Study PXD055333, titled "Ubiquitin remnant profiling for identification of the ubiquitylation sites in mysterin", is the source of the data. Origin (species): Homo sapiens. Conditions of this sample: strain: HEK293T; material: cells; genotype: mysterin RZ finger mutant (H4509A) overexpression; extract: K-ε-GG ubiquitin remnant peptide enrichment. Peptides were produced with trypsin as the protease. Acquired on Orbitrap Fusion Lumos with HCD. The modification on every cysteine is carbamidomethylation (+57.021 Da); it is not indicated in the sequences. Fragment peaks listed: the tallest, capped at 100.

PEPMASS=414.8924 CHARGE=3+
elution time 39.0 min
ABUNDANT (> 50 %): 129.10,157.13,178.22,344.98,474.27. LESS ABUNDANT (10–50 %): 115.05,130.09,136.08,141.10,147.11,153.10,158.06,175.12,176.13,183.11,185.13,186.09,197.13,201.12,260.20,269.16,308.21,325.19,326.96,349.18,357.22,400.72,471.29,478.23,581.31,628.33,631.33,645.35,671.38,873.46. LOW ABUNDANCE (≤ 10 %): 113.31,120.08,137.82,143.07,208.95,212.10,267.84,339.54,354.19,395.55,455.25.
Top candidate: ALGQK(gg)CPNLK
Certainty: 99%
PTMs: a diglycine remnant of ubiquitin on K5
Elemental formula: C52H91N17O16S
Monoisotopic mass: 1241.6550 Da
Cleavages seen: 6 of 9
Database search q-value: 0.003
Protein: F-box/LRR-repeat protein 12 (FBXL12, Q9NXK8)
Location: 96-105
Protein's organism: Homo sapiens
Order not fixed by the main ion series: A1-L2, G3-Q4, P7-N8
Fragment ions:
ion	m/z
a(2)	157.13
y(1)-H2O	129.10
y(4)	471.29
y(1)	147.11
b(2)	185.13
y(6)	873.46
y(1)-NH3	130.09
y(5)	631.33
y(2)	260.20